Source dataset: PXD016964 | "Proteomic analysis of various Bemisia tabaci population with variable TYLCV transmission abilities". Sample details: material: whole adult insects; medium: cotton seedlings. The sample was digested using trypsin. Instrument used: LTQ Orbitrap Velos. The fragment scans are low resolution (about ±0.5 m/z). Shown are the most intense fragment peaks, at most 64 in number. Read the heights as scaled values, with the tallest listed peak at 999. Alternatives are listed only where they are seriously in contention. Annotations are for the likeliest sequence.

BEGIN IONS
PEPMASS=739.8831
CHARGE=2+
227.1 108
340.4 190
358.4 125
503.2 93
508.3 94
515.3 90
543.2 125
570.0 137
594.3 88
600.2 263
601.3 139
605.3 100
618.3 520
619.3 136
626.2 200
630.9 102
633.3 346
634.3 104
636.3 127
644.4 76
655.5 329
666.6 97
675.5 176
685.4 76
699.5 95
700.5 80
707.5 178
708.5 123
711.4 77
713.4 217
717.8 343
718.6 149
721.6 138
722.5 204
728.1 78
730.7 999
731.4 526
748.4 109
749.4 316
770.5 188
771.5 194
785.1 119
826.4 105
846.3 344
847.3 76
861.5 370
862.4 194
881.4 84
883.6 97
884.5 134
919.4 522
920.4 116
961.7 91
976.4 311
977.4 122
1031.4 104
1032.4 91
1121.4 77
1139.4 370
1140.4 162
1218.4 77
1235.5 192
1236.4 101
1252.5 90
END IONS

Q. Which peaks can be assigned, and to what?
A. 508.3 y(4), 636.3 y(5), 749.4 y(6), 919.4 y(8), 630.9 y(12)²⁺, 666.6 y(13)²⁺, 618.3 y(5)-H2O, 543.2 b(6)-NH3, 600.2 b(7)-NH3, 713.4 b(8)-NH3, 826.4 b(9)-NH3, 730.7 parent-H2O²⁺, 601.3 b(7)-NH3 M+1, 619.3 y(5)-H2O M+1, 920.4 y(8) M+1

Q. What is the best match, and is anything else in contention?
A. FAGGNLGILQDM(ox)VK, 0.90

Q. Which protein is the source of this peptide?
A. Trifunctional enzyme subunit alpha, mitochondrial (BEMITA_LOCUS118, A0AAI8Y632), residues 622 to 635.